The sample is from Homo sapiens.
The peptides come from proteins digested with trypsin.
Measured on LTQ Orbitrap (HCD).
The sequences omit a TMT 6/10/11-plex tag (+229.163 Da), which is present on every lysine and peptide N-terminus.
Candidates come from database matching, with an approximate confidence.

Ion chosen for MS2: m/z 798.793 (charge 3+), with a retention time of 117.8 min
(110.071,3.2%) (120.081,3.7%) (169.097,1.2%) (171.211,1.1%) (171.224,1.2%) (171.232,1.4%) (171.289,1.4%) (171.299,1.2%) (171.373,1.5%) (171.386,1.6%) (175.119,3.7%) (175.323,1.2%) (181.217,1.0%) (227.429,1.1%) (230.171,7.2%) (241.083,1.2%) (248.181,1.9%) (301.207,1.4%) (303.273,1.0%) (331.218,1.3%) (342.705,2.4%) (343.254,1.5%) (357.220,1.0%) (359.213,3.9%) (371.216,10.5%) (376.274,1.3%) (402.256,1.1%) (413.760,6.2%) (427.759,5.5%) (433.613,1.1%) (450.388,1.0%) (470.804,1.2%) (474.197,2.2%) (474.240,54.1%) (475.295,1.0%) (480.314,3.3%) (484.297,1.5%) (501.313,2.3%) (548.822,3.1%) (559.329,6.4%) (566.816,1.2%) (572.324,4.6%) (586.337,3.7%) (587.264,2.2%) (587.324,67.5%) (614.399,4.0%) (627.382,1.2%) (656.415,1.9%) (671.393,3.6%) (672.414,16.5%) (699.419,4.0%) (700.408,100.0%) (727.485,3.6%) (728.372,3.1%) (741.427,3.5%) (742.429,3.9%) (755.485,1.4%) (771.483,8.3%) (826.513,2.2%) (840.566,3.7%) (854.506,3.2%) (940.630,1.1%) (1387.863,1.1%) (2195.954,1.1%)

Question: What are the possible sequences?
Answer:
1. IHFGGLIEEDDVILLAAALR (99%)

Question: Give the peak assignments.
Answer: y1 at 175.119, y5 at 501.313, y6 at 614.399, y7 at 727.485, y8 at 840.566, b1 at 343.254, b2 at 480.314, b3 at 627.382, b4(2+) at 342.705, b5 at 741.427, b5(2+) at 371.216, b6 at 854.506, b6(2+) at 427.759, b7(2+) at 484.297, b8(2+) at 548.822, b11(2+) at 728.372, b7-18(2+) at 475.295, a6 at 826.513, immonium H at 110.071, immonium F at 120.081, intact tag at 230.171

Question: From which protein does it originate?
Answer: Monofunctional C1-tetrahydrofolate synthase, mitochondrial (MTHFD1L, Q6UB35), residues 307 to 326.